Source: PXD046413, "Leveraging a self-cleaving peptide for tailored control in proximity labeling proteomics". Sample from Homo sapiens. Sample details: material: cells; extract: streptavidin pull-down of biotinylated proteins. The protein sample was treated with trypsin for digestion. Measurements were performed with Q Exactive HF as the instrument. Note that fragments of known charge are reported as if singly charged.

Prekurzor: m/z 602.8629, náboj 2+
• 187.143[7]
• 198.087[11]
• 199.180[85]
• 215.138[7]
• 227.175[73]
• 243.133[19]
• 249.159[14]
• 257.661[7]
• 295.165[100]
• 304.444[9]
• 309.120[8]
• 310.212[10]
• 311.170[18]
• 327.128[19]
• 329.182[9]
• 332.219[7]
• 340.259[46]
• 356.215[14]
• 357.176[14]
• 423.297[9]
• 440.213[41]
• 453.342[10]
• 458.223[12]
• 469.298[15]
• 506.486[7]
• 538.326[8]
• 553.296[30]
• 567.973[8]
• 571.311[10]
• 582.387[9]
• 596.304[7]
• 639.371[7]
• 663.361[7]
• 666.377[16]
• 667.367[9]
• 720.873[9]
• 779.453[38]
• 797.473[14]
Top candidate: LIILENTIYL (99%)
PTMs: none
Chemical formula: C58H97N11O16
Monoisotopic mass: 1203.7115 Da
Intensity explained: 59%
Backbone bonds with an ion: 6 of 9
Source protein: Methylcrotonoyl-CoA carboxylase subunit alpha, mitochondrial (MCCC1, Q96RQ3)
Cleavage: one end was not made by the enzyme
Stretches of unproven order: N6-T7, Y9-L10
Marked peaks: 295.165 = y2; 199.180 = a2; 227.175 = b2; 340.259 = b3; 243.133 = int. LE; 311.170 = int. NTI-H2O; 357.176 = int. LEN; 797.473 = b7; 356.215 = int. ILE; 458.223 = int. LENT; 453.342 = b4; 582.387 = b5; 329.182 = int. NTI; 215.138 = int. TI; 187.143 = int. TI-CO